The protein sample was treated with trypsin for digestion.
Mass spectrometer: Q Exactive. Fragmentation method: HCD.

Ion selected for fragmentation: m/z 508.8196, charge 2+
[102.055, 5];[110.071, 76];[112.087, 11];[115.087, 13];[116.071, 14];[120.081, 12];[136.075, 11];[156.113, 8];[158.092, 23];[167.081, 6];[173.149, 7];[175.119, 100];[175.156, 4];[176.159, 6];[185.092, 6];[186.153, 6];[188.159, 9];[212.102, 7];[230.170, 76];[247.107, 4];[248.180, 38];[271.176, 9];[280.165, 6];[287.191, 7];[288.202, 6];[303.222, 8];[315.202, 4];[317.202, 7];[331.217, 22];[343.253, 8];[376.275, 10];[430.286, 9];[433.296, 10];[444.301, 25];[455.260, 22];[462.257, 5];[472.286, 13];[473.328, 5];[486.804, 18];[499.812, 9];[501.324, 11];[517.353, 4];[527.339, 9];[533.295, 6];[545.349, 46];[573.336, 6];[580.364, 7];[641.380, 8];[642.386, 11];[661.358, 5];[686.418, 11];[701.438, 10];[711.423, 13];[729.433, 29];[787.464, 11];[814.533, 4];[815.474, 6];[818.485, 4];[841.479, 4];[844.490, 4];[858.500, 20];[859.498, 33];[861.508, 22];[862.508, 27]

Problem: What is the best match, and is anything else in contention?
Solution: {"(+229.16)-TLTPSLR": "95%"}

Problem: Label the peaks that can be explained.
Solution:
  112.087 immonium R-17
  158.092 y1-17
  175.119 y1
  230.170 cleaved tag
  271.176 y2-17
  288.202 y2
  303.222 a1
  331.217 b1
  444.301 b2
  455.260 y4-17
  472.286 y4
  499.812 p-18^2
  517.353 a3
  527.339 b3-18
  545.349 b3
  573.336 y5
  686.418 y6
  701.438 a5
  711.423 b5-18
  729.433 b5

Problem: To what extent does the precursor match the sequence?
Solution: The calculated m/z is 508.8187, so the error is +1.7 ppm.